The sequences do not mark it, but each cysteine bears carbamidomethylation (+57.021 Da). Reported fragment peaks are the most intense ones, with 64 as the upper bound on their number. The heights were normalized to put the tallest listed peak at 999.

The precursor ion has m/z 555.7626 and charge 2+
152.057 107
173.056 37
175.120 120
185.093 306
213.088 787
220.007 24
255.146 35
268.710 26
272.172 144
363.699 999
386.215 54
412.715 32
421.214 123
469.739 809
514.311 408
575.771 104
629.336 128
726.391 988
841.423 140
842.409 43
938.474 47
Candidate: GDPDPDKNPR (near certain, 99%)
Precursor error: +0.4 ppm
Explained intensity: 94%
Termini: one end was not made by the enzyme
Annotated peaks: 173.06 is b2 | 175.12 is y1 | 185.09 is internal-DP-CO | 213.09 is internal-DP | 255.15 is y2-NH3 | 272.17 is y2 | 363.70 is y6 2+ | 386.22 is y3 | 421.21 is y7 2+ | 469.74 is y8 2+ | 514.31 is y4 | 629.34 is y5 | 726.39 is y6 | 841.42 is y7 | 938.47 is y8

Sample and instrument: Species listed for the study: Alteromonas macleodii and Ruegeria pomeroyi DSS-3. Conditions of this sample: strain: DSS-3; material: cells; medium: acetate. Digest: trypsin. Instrument | Orbitrap Fusion.